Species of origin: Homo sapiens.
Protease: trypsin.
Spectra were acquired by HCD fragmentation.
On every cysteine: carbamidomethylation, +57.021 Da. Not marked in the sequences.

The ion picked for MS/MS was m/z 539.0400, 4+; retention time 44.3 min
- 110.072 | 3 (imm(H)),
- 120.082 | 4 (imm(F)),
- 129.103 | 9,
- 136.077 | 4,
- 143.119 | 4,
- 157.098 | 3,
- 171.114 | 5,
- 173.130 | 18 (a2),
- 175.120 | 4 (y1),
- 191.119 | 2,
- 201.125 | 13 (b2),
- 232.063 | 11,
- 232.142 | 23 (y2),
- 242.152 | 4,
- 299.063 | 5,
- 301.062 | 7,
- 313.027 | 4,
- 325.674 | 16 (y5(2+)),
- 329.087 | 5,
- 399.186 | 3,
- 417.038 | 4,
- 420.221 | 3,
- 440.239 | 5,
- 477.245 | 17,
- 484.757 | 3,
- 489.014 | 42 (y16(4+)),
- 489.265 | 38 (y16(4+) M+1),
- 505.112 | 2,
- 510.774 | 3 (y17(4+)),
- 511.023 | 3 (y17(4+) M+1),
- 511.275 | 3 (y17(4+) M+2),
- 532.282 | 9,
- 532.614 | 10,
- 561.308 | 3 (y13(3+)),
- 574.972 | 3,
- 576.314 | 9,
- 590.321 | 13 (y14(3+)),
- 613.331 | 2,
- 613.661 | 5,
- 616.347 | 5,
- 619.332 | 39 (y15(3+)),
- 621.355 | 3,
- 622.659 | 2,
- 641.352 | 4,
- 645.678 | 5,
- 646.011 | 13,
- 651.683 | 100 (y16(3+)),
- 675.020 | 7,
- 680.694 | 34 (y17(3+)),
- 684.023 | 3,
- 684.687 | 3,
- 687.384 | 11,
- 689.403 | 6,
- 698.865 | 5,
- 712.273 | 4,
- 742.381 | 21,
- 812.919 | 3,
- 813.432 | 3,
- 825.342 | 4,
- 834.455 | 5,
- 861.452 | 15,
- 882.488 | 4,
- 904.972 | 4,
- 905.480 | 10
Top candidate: ISPSSHFRVLIHEFRDGR, probability 90%
Chemical formula: C96H149N31O26
Error: +0.9 ppm
Neutral mass: 2152.131 Da
Order not shown by the fragments: H6-E13, F14-D16